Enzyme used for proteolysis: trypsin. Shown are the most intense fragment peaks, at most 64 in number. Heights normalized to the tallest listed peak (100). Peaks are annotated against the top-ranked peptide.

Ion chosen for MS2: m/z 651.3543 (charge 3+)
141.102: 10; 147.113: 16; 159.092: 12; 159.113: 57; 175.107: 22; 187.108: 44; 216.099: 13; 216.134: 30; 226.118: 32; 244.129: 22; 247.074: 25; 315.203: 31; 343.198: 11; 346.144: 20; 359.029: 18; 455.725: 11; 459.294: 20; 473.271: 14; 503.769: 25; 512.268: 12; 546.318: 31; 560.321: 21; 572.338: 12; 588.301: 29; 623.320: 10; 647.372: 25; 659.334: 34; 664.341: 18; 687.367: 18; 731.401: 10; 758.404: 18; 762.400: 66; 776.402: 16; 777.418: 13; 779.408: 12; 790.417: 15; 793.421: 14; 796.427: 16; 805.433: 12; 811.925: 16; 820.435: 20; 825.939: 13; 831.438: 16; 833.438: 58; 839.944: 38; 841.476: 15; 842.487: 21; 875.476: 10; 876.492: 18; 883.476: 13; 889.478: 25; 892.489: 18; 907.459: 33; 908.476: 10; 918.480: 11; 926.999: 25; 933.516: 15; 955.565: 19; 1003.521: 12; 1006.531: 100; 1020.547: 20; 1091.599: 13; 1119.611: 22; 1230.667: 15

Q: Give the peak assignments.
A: 175.107 (y2); 459.294 (y5); 546.318 (y6); 647.372 (y7); 762.400 (y8); 833.438 (y9); 1230.667 (y13); 805.433 (y16(2+)); 883.476 (y18(2+)); 926.999 (y19(2+)); 187.108 (b2); 244.129 (b3); 343.198 (b4); 779.408 (b8); 892.489 (b9); 1006.531 (b10); 503.769 (b10(2+)); 1119.611 (b11); 839.944 (b17(2+)); 889.478 (b18(2+)); 796.427 (y16-H2O(2+)); 918.480 (y19-NH3(2+)); 226.118 (b3-H2O); 831.438 (b17-NH3(2+)); 159.113 (a2); 216.134 (a3); 315.203 (a4)

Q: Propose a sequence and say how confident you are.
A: VSGVIEHGLNIADTSKGVVG
Certainty: high, 99%

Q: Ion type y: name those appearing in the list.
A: y2, y5, y6, y7, y8, y9, y13, y16, y18 and y19.

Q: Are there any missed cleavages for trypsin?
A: Yes: after K16 (1 in all).

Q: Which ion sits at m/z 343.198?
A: The m/z 343.198 peak is b4, meaning the first 4 residues (VSGV), charge 1+.

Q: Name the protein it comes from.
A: L-threonine dehydratase catabolic TdcB (tdcB, Q99U50), residues 327 to 346.